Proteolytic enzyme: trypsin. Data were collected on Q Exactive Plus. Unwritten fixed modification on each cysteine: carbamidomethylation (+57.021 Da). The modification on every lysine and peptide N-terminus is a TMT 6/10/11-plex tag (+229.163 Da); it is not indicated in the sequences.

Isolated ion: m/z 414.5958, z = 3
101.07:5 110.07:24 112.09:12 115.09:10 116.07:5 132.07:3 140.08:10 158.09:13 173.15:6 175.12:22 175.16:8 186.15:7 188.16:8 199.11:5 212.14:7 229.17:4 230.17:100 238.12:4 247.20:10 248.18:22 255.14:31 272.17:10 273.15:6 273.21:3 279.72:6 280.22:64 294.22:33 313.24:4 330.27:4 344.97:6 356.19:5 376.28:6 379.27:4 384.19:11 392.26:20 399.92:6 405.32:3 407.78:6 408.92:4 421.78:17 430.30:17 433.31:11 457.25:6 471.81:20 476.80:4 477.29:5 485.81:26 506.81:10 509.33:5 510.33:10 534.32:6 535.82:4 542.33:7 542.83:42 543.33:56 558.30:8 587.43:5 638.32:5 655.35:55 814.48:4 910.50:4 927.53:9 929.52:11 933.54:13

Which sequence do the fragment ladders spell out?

From precursor m/z 414.5958 and charge 3+, the neutral mass comes to 1240.766 Da.

y ladder as read from the C-terminus, with water plus a proton (19.018) as the base:
y1 175.12: +156.10 = R
y2 272.17: +97.05 = P
y4 457.25: +185.08 = a mass that would fit A + N, or G + Q
y5 558.30: +101.05 = T
y6 655.35: +97.05 = P
Difference between MH+ and the last y ion: 586.42 = K(+229.16) with the terminal +229.16

Combined: KPT[gap 185.08]PR. These steps give only the mass of each gap.

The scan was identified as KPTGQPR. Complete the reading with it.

185.08: GQ, 185.080 by calculation
The peptide's calculated mass is 1240.766 Da.

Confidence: firm, 99%
Matched peaks:
  101.07 immonium Q
  112.09 immonium R-NH3
  158.09 y1-NH3
  175.12 y1
  230.17 whole tag
  255.14 y2-NH3
  272.17 y2
  294.22 b1++
  384.19 int PTGQ
  408.92 p-NH3+++
  421.78 b4++
  457.25 y4
  476.80 b5-H2O++
  477.29 b5-NH3++
  485.81 b5++
  558.30 y5
  587.43 b1
  638.32 y6-NH3
  655.35 y6